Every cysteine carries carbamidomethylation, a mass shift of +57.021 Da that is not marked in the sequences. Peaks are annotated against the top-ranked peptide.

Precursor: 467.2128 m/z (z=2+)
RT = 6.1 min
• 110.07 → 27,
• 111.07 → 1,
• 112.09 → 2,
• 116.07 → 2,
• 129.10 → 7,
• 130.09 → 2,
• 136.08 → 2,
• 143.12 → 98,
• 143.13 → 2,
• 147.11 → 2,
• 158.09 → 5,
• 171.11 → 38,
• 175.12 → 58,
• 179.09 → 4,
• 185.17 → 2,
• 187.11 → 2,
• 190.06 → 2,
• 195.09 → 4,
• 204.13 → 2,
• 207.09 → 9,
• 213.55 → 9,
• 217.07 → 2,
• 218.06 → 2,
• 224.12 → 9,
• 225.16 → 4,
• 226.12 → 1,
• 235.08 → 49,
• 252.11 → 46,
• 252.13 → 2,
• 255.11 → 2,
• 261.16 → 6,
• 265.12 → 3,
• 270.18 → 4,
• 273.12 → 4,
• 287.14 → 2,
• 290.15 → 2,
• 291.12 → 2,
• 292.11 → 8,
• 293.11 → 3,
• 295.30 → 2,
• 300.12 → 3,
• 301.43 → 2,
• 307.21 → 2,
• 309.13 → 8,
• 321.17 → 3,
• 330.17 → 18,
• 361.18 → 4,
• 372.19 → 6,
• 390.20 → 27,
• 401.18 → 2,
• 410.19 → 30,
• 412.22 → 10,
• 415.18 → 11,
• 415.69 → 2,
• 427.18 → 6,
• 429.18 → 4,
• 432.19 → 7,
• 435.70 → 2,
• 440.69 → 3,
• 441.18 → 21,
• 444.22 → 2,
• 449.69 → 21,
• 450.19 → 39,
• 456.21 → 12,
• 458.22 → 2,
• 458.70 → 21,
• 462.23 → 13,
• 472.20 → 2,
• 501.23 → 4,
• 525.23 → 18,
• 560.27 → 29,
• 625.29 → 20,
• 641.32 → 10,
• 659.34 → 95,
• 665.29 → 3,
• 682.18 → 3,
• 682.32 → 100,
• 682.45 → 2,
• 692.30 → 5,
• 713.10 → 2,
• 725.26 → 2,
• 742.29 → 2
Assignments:
175.12  y1
290.15  y2
361.18  y3
462.23  y4
625.29  y5
682.32  y6
410.19  y7(2+)
252.11  b2
309.13  b3
472.20  b4
158.09  y1-17
273.12  y2-17
665.29  y6-17
401.18  y7-18(2+)
235.08  b2-17
291.12  b3-18
292.11  b3-17
224.12  a2
458.70  precursor-17(2+)
195.09  int HG
265.12  int YT
110.07  Imm-H
112.09  Imm-R-17
136.08  Imm-Y
111.07  Imm-H+i
Leading candidate: NHGYTADR
How sure: 99%
Mods: none
Monoisotopic mass: 932.4100 Da
Precursor mass error: +1.1 ppm
Explained intensity: 42%
Cleavages seen: 7 of 7
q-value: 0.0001
From protein: Sucrase-isomaltase, intestinal (si, A0AC58HWA7)
Order taken from the database: none

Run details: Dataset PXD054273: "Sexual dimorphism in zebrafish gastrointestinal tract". Species: Danio rerio. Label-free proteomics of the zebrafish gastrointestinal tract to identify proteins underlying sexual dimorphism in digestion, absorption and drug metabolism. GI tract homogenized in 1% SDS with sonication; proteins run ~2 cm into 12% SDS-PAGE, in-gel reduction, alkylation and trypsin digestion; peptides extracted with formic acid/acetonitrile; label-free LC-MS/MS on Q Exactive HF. Recorded for this sample: material: gastrointestinal tract. The protease here was trypsin. Acquired on Q Exactive HF with HCD.